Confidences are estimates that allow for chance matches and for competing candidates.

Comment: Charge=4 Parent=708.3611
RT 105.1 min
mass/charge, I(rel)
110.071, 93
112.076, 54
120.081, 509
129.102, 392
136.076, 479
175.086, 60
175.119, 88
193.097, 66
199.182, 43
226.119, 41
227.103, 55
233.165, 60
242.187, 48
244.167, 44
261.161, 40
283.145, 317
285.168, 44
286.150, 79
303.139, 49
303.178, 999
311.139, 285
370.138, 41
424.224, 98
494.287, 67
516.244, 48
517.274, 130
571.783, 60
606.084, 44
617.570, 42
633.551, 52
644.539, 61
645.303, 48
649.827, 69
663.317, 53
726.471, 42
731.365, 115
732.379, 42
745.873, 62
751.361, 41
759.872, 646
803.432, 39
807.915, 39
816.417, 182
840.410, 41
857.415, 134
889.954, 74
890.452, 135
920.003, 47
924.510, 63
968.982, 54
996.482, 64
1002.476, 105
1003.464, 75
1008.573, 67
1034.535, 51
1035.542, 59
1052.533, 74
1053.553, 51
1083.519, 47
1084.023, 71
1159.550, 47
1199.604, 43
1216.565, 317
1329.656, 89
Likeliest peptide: YFLLKNDGTFIGYK[Formyl]ERPQDVDQR, probability 0.90
Modifications: formylation on K14 | Calculated monoisotopic mass: 2829.4086 Da | Precursor error: +2.4 ppm | Explained intensity: 68% | Cleavages seen: 14 of 22 | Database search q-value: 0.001 | Precursor neutral mass: 2829.415 Da | Residues whose order the peaks leave open: Y1-F2, L4-K5, N6-D7, G8-T9, E15-R16, P17-D19, V20-D21
What each peak is: 303.18 is y2+, 759.87 is y12++, 120.08 is imm F, 136.08 is imm Y, 283.15 is a2+, 311.14 is b2+, 816.42 is y13++, 890.45 is y14++ isotope, 857.42 is y7+, 517.27 is y4+, 731.37 is y11++, 424.22 is b3+, 175.12 is y1+, 286.15 is y2-NH3+, 1052.53 is b9+, 889.95 is y14++, 1084.02 is y18++ isotope, 649.83 is y10++, 996.48 is y8-NH3+, 233.17 is FL-CO internal, 571.78 is y9++, 1035.54 is b9-H2O+ isotope, 968.98 is y16++, 1034.54 is b9-H2O+, 242.19 is LK internal, 1083.52 is y18++, 285.17 is y2-H2O+, 1199.60 is b10+, 751.36 is y12-NH3++, 226.12 is PQ internal, 261.16 is FL internal

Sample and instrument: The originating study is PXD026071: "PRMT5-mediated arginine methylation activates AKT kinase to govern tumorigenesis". The material is from Homo sapiens. The sample: strain: HEK293T; material: cells; genotype: HA-AKT1 overexpression; time: 48 h post transfection; extract: HA immunoprecipitation, AKT1 gel band. The proteins were cleaved with trypsin. Setup: Orbitrap Fusion Lumos, HCD.